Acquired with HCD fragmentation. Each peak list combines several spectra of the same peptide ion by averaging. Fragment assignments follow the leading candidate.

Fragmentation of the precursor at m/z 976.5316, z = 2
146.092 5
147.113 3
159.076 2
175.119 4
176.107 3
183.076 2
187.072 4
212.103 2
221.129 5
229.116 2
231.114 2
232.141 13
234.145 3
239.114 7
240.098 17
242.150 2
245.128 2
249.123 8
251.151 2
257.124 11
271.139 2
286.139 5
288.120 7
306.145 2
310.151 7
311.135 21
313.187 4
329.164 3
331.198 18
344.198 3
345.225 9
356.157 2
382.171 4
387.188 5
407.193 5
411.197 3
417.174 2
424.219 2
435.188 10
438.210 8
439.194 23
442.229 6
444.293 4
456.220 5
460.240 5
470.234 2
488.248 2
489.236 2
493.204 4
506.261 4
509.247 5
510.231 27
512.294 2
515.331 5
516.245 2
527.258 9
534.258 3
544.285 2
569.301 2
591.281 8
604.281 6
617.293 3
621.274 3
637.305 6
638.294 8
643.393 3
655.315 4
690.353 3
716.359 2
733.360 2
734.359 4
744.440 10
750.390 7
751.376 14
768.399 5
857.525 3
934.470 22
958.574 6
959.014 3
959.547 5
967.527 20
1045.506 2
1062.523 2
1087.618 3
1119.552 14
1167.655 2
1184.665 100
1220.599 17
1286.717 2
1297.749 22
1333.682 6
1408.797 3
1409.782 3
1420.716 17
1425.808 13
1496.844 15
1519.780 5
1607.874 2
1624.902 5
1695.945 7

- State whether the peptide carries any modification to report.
  No, nothing to report.

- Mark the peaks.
  y1 at 175.119; y2 at 232.141; y3 at 345.225; y4 at 444.293; y5 at 515.331; y6 at 643.393; y7 at 744.440; y8 at 857.525; y9 at 958.574; y10 at 1087.618; y11 at 1184.665; y12 at 1297.749; y13 at 1425.808; y14 at 1496.844; y15 at 1624.902; y16 at 1695.945; b2 at 257.124; b4 at 456.220; b5 at 527.258; b6 at 655.315; b7 at 768.399; b2-H2O at 239.114; b2-NH3 at 240.098; b3-H2O at 310.151; b3-NH3 at 311.135; b4-H2O at 438.210; b4-NH3 at 439.194; b5-H2O at 509.247; b5-NH3 at 510.231; b6-H2O at 637.305; b6-NH3 at 638.294; b7-H2O at 750.390; b7-NH3 at 751.376; b13-NH3 at 1420.716; precursor-H2O²⁺ at 967.527; internal QL at 242.150; internal AQA at 271.139; internal AQL at 313.187

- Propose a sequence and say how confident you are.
  * QQAQAQLPETITQAVIGR - 99%

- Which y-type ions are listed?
  y1, y2, y3, y4, y5, y6, y7, y8, y9, y10, y11, y12, y13, y14, y15 and y16.